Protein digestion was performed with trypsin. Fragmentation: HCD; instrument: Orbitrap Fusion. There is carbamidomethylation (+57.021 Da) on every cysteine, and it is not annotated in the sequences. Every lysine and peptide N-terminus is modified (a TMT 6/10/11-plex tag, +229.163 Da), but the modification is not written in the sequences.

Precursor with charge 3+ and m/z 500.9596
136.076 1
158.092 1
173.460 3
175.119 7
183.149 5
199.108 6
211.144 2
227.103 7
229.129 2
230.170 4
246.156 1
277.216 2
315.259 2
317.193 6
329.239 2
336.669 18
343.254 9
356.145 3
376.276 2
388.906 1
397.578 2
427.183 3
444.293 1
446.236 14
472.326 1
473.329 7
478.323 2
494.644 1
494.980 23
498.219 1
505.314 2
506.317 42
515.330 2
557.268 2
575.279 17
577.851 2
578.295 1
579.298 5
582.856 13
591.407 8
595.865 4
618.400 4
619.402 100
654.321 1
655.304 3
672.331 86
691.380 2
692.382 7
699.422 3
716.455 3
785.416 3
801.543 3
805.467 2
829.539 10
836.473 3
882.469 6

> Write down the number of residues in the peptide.
11 residues.

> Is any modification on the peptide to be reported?
None to report.

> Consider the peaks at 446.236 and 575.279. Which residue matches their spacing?
For a gap of 129.043, the match is glutamate (E), with residue mass 129.043.

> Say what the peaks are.
y1 175.119
y2 246.156
y3 317.193
y4 446.236
y5 575.279
y6 672.331
y6^2 336.669
y7 785.416
y8 882.469
b1 343.254
b2 506.317
b3 619.402
b4 716.455
b5 829.539
y1-NH3 158.092
y2-NH3 229.129
y5-H2O 557.268
y6-H2O 654.321
y6-NH3 655.304
a1 315.259
a2 478.323
a3 591.407
a5 801.543
internal-IP-CO 183.149
internal-PE-CO 199.108
internal-IP 211.144
internal-PE 227.103
internal-PEE 356.145
internal-PEEA 427.183
internal-PEEAA 498.219
immonium Y 136.076
whole tag 230.170

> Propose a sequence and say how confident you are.
IYIPLPEEAAR
Confidence: confident

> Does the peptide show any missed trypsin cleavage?
It has none.

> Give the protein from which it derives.
Vacuolar protein sorting-associated protein 4A (VPS4A, Q9UN37), residues 289 to 299.

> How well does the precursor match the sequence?
Against the calculated m/z of 500.9590, the error is +1.3 ppm.